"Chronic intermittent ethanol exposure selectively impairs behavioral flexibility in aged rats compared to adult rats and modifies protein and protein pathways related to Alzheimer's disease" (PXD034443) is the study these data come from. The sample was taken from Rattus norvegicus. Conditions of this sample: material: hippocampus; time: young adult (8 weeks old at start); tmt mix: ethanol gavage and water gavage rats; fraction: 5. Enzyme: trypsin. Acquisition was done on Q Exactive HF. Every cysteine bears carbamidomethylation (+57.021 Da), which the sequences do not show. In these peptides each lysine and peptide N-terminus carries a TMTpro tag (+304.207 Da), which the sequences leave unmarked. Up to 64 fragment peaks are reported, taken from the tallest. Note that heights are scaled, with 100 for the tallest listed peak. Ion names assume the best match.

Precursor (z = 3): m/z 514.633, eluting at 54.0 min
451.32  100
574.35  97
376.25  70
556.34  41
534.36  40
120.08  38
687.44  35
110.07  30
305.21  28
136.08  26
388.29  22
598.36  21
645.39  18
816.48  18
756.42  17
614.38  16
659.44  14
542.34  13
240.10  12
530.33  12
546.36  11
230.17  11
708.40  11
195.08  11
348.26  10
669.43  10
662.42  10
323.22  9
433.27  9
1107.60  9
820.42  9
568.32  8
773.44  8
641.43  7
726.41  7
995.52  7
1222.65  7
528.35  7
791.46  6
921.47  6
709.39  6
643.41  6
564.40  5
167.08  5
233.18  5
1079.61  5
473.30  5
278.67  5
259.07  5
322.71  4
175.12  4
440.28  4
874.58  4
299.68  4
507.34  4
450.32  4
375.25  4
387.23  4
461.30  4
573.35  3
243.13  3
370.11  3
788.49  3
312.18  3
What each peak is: 451.32 = y1+, 598.36 = y2+, 299.68 = y2++, 726.41 = y3+, 376.25 = b1+, 473.30 = b2+, 574.35 = b3+, 687.44 = b4+, 816.48 = b5+, 534.36 = y2-CH4SO+, 662.42 = y3-CH4SO+, 708.40 = y3-H2O+, 709.39 = y3-NH3+, 791.46 = y4-CH4SO+, 556.34 = b3-H2O+, 669.43 = b4-H2O+, 348.26 = a1+, 546.36 = a3+, 659.44 = a4+, 788.49 = a5+, 243.13 = int(IE), 305.21 = intact tag
Matches:
* APTIEQM[Oxidation]K (99%)
Monoisotopic mass: 1540.8780 Da; Intensity explained: 58%; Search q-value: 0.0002; Protein's organism: Rattus norvegicus; Stretches of unproven order: none